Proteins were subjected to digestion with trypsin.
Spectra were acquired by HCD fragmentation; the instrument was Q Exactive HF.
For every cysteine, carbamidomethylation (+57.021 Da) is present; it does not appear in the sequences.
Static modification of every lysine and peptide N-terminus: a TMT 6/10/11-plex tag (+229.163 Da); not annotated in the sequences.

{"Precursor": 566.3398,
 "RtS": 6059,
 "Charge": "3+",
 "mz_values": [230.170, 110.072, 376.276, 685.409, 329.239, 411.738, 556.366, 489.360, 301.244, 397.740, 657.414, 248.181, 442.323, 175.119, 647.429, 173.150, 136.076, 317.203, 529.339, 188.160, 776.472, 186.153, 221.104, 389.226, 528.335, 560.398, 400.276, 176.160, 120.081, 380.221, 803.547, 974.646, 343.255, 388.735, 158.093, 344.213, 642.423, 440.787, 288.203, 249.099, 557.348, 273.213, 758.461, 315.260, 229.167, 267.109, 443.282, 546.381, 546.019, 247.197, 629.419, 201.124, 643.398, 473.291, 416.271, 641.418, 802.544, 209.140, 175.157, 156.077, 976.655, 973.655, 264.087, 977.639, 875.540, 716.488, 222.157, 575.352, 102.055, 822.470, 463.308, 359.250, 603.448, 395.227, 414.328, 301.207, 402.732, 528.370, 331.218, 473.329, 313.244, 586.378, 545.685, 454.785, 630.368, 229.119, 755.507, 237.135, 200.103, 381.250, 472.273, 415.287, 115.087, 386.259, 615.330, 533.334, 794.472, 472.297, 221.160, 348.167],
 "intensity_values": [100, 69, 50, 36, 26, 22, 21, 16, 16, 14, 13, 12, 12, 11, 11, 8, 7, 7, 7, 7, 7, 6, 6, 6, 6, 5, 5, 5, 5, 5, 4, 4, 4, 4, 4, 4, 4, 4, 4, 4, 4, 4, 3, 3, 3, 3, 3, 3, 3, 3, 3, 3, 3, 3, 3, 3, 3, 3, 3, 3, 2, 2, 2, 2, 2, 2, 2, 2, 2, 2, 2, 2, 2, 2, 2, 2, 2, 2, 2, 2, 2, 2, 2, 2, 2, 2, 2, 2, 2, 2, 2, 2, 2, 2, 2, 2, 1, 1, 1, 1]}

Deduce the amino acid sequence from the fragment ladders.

The precursor's neutral mass is 1695.998 Da, given m/z 566.3398 and charge 3+.

y series read C-terminus first; origin at water plus a proton (19.018):
y1 376.276: +357.258 = K(+229.16)
y2 489.360: +113.084 = L/I
y3 560.398: +71.038 = A
y4 647.429: +87.031 = S
y5 776.472: +129.043 = E
y6 875.540: +99.068 = V
From the final y ion to the whole peptide (MH+): 821.46 = a gap, not read here

b series read N-terminus first; origin at a proton (1.007):
b1 329.239: +328.232 = V with the terminal +229.16
b2 442.323: +113.084 = L/I
b3 556.366: +114.043 = N
b4 685.409: +129.043 = E
b5 822.470: +137.061 = H

The matching sequence is VINEHVESALK, which has a calculated mass of 1695.993 Da. The masses do not tell L from I, so that choice is not read from the ladders.

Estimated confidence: 0.99
What each peak is:
mz,ion
102.055,immonium E
110.072,immonium H
201.124,internal-VE-CO
209.140,internal-HV-CO
229.119,internal-VE
230.170,whole tag
237.135,internal-HV
249.099,internal-EH-H2O
267.109,internal-EH
301.244,a1
329.239,b1
359.250,y1-NH3
376.276,y1
402.732,b5-H2O++
411.738,b5++
414.328,a2
442.323,b2
489.360,y2
528.370,a3
556.366,b3
560.398,y3
629.419,y4-H2O
647.429,y4
657.414,a4
685.409,b4
758.461,y5-H2O
776.472,y5
794.472,a5
822.470,b5
875.540,y6
Another precursor seems to contribute: SVGLGIK, charge 2, m/z 566.38; its peaks: b2 416.271, b3 473.291, y3 546.381, b4 586.378, b5 643.398, y5 716.488